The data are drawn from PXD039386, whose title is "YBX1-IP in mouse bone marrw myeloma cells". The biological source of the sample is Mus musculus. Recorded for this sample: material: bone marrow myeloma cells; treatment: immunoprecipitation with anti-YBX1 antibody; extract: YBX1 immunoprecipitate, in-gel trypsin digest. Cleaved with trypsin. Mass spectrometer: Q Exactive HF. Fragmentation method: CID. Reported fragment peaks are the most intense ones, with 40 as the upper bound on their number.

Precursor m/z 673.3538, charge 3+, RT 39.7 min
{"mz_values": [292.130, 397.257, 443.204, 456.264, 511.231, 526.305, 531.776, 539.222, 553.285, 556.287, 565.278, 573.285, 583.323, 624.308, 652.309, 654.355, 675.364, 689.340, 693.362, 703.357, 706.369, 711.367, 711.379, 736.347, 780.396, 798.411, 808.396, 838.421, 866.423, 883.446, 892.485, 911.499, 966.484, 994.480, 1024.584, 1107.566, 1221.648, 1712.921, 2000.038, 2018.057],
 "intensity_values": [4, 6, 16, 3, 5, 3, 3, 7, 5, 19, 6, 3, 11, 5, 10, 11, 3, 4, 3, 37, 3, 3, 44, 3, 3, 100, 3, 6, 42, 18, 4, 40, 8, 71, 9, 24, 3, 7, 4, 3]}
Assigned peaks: y3 +HLK = 397.257; y4 +E = 526.305; y5 +G = 583.323; y6 +A = 654.355; y7 +G = 711.379; y8 +S = 798.411; y9 +L = 911.499; y10 +L = 1024.584; y15 = 1712.921; b3 +(+57.02)-TFH = 443.204; b4 +I = 556.287; b5 +F = 703.357; b6 +Y = 866.423; b7 +Q = 994.480; b8 +L = 1107.566; y7-18 = 693.362; y8-18 = 780.396; a5 = 675.364; a6 = 838.421; a7 = 966.484; parent = 2018.057; int. YQ = 292.130
Suggested sequence: (+57.02)-TFHIFYQLLSGAGEHLK
Probability: 65%
Lower-ranked matches: TFH(+57.02)IFYQLLSGAGEHLK 10%
The doubt is over which residue is modified.
Precursor neutral mass: 2017.040 Da